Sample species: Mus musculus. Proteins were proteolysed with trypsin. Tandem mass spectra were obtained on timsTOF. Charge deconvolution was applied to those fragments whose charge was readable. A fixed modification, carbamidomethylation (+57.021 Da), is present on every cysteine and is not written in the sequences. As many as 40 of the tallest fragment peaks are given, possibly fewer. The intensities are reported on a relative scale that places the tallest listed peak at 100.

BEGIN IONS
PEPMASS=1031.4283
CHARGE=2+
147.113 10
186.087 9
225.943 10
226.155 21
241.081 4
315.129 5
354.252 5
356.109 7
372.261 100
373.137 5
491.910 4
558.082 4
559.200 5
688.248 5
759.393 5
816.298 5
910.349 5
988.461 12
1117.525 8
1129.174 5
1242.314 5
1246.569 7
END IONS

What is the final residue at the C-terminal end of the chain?
The residue is lysine (K).

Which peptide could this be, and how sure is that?
ANEEDEQEEGGDGASGDPKK, near certain

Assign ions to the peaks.
147.113 (y1 +K), 372.261 (y3 +PK), 759.393 (y8), 988.461 (y11 +GGD), 1117.525 (y12 +E), 1246.569 (y13 +E), 186.087 (b2 +AN), 315.129 (b3 +E), 559.200 (b5 +ED), 688.248 (b6 +E), 816.298 (b7 +Q), 354.252 (y3-H2O), 226.155 (int(PK)), 373.137 (int(NEE))

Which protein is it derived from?
28 kDa heat- and acid-stable phosphoprotein (Pdap1, Q3UHX2), residues 34 to 53.

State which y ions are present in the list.
y1, y3, y8, y11, y12 and y13.

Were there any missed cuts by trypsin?
The count is 1, after K19.

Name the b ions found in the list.
b2, b3, b5, b6 and b7.